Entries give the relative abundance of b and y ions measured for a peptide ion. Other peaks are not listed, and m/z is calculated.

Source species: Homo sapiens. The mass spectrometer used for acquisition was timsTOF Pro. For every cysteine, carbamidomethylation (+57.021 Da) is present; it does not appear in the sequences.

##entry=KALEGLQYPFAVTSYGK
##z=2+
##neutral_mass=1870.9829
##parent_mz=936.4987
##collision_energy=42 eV
ProductMz	relative abundance	ion
1218.652	72	b_11
1132.567	66	y_10
969.504	71	y_9
903.493	65	b_8
740.430	87	b_7
555.277	61	y_5
442.266	100	b_4
367.198	86	y_3
//

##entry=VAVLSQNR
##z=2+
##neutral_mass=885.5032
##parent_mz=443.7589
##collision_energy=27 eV
ProductMz	relative abundance	ion
787.442	47	y_7
716.405	76	y_6
617.337	100	y_5
504.252	61	y_4
417.220	11	y_3
//

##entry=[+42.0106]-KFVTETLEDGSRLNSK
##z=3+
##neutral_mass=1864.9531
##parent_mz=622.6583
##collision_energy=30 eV
ProductMz	relative abundance	ion
1118.580	40	y_10
1005.496	70	y_9
876.453	85	y_8
861.472	58	b_7
774.897	41	y_14(2+)
704.405	63	y_6
553.274	84	b_9(2+)
431.239	100	b_7(2+)
417.250	83	b_3
//

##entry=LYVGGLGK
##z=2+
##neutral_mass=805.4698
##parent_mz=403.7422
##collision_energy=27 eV
ProductMz	relative abundance	ion
693.393	36	y_7
660.372	19	b_7
603.350	3	b_6
530.330	100	y_6
490.266	29	b_5
431.261	29	y_5
374.240	53	y_4
317.218	26	y_3
277.155	44	b_2
204.134	28	y_2
//

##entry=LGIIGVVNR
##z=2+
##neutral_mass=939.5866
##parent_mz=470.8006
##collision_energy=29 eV
ProductMz	relative abundance	ion
827.510	38	y_8
770.488	13	y_7
657.404	100	y_6
544.320	88	y_5
487.299	37	y_4
388.230	15	y_3
//

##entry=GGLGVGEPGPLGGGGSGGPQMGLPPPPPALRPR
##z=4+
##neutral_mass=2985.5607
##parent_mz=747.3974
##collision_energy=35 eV
ProductMz	relative abundance	ion
1105.564	30	b_14
1048.542	23	b_13
1027.042	61	y_22(2+)
1000.605	25	y_9
991.521	30	b_12
934.499	25	b_11
903.552	48	y_8
869.483	73	y_17(2+)
806.500	30	y_7
724.362	72	b_9
709.447	36	y_6
667.341	85	b_8
634.385	78	y_12(2+)
570.288	42	b_7
549.333	93	y_10(2+)
500.806	62	y_9(2+)
452.280	100	y_8(2+)
441.246	87	b_6
272.172	60	y_2
//

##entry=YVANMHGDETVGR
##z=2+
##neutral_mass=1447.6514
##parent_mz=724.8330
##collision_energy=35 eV
ProductMz	relative abundance	ion
1217.526	84	b_11
1186.527	74	y_11
1001.447	71	y_9
870.406	71	y_8
733.348	58	y_7
716.318	100	b_6
676.326	41	y_6
579.260	88	b_5
561.299	54	y_5
448.219	74	b_4
//

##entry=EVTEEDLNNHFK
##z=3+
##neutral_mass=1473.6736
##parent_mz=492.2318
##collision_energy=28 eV
ProductMz	relative abundance	ion
1145.522	23	y_9
1016.480	46	y_8
887.437	40	y_7
772.410	13	y_6
659.326	69	y_5
623.789	85	y_10(2+)
545.283	70	y_4
508.743	100	y_8(2+)
459.209	45	b_4
444.222	84	y_7(2+)
431.240	35	y_3
//

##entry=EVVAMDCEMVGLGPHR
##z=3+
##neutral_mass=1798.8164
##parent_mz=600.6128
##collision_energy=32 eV
ProductMz	relative abundance	ion
1155.540	83	y_10
995.509	86	y_9
934.365	47	b_8
866.466	64	y_8
735.426	90	y_7
701.307	100	y_12(2+)
636.358	75	y_6
579.336	81	y_5
466.252	88	y_4
409.231	66	y_3
//

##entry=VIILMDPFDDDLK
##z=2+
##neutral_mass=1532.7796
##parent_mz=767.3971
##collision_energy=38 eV
ProductMz	relative abundance	ion
1321.634	53	y_11
1208.550	92	y_10
1095.466	63	y_9
964.426	51	y_8
849.399	96	y_7
752.346	100	y_6
685.395	45	b_6
605.278	49	y_5
490.251	50	y_4
326.244	97	b_3
//

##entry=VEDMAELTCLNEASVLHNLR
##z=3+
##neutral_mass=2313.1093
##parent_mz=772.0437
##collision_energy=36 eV
ProductMz	relative abundance	ion
1526.774	8	y_13
1425.727	8	y_12
1276.555	1	b_11
1265.696	16	y_11
1162.512	5	b_10
1152.612	13	y_10
1108.028	23	y_19(2+)
1049.428	11	b_9
1043.506	32	y_18(2+)
1038.569	24	y_9
985.993	28	y_17(2+)
920.473	38	y_16(2+)
909.526	46	y_8
889.397	16	b_8
884.954	64	y_15(2+)
838.489	49	y_7
820.433	43	y_14(2+)
788.349	24	b_7
763.891	69	y_13(2+)
751.457	25	y_6
713.367	21	y_12(2+)
675.265	28	b_6
652.389	100	y_5
633.352	24	y_11(2+)
576.810	7	y_10(2+)
546.223	9	b_5
539.305	26	y_4
475.186	5	b_4
455.267	16	y_8(2+)
419.748	17	y_7(2+)
402.246	20	y_3
376.232	9	y_6(2+)
344.145	80	b_3
326.698	12	y_5(2+)
288.203	15	y_2
229.118	14	b_2
//